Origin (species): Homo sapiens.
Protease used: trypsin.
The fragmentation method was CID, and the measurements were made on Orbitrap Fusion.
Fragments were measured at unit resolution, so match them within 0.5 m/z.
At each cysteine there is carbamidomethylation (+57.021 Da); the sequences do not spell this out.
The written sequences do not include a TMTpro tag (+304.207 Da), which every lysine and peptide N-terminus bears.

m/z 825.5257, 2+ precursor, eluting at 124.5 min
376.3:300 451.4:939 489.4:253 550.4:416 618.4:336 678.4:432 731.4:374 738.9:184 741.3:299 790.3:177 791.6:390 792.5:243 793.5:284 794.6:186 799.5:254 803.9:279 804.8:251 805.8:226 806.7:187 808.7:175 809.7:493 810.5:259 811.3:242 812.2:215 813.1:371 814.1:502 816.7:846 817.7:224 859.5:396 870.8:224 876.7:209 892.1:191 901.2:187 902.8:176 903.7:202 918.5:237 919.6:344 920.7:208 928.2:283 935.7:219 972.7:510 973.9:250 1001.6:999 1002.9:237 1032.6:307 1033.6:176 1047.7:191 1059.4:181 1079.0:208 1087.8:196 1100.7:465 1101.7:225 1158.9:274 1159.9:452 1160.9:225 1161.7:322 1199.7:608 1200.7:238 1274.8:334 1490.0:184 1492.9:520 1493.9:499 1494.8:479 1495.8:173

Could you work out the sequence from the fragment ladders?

The neutral mass is 1649.037 Da for the 2+ precursor at m/z 825.5257.

y series from the C-terminal end, starting value H2O + H+ (19.018):
y1 451.4: +432.4 = K(+304.21)
y2 550.4: +99.0 = V
y3 678.4: +128.0 = Q
y4 791.6: +113.2 = L/I
y5 919.6: +128.0 = Q
y6 1032.6: +113.0 = L/I
y7 1161.7: +129.1 = E
y8 1274.8: +113.1 = L/I
Step from the final y ion to the whole peptide (MH+): 375.2 = A with the terminal +304.21

The b series is read from the N-terminus and starts from a proton (1.007):
b1 376.3: +375.3 = A with the terminal +304.21
b2 489.4: +113.1 = L/I
b3 618.4: +129.0 = E
b4 731.4: +113.0 = L/I
b5 859.5: +128.1 = Q
b6 972.7: +113.2 = L/I
b7 1100.7: +128.0 = Q
b8 1199.7: +99.0 = V
Gap between the last b ion and the whole peptide (MH+, less water): 432.3 = K(+304.21)

Result: AIELQLQVK, 1649.037 Da (calculated). The steps do not tell L from I, so the letters chosen there are not shown by the ladders.

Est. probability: 99%
Identified fragments:
b1	376.3
y1	451.4
b2	489.4
y2	550.4
b3	618.4
y3	678.4
b4	731.4
y4	791.6
y4 13C	792.5
precursor-H2O(2+)	816.7
b5	859.5
y5	919.6
y5 13C	920.7
b6	972.7
y6	1032.6
y6 13C	1033.6
b7	1100.7
b7 13C	1101.7
y7	1161.7
b8	1199.7
b8 13C	1200.7
y8	1274.8